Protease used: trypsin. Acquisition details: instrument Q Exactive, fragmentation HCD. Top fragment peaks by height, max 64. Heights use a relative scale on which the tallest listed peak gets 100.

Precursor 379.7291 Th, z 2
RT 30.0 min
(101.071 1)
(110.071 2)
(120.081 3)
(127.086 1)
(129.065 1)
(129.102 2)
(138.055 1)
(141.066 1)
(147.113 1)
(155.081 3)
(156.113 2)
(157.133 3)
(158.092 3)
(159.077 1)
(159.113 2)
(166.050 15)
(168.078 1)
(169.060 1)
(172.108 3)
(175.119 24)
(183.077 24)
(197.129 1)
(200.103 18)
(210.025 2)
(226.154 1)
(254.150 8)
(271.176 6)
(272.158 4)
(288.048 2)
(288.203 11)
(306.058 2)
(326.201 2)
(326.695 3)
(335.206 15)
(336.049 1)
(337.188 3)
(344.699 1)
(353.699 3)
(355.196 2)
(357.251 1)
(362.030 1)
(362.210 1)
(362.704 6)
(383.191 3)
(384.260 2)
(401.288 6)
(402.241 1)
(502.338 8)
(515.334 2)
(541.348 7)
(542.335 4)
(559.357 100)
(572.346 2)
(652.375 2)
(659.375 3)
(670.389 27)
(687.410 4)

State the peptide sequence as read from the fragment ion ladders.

The precursor ion (m/z 379.7291, charge 2+) has a neutral mass of 757.444 Da.

The y-ion series, read from the C-terminus, with a start of 19.018 (water plus a proton):
y1 175.119: +156.101 = R
y2 288.203: +113.084 = L/I
y3 401.288: +113.085 = L/I
y4 502.338: +101.050 = T
y5 559.357: +57.019 = G
y6 687.410: +128.053 = Q
Last y ion to whole peptide (MH+): 71.04 = A

Peptide match AQGTLIR; calc. mass 757.445 Da. Telling L from I takes more than these masses.

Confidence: 99%
Identified fragments: imm(Q) (101.071), int. GT-18 (141.066), y1-17 (158.092), int. GT (159.077), a2 (172.108), y1 (175.119), b2-17 (183.077), b2 (200.103), int. GTL-18 (254.150), y2-17 (271.176), int. GTL (272.158), y2 (288.203), y6-18(2+) (335.206), y3-17 (384.260), y3 (401.288), y4 (502.338), y5-18 (541.348), y5-17 (542.335), y5 (559.357), y6-17 (670.389), y6 (687.410)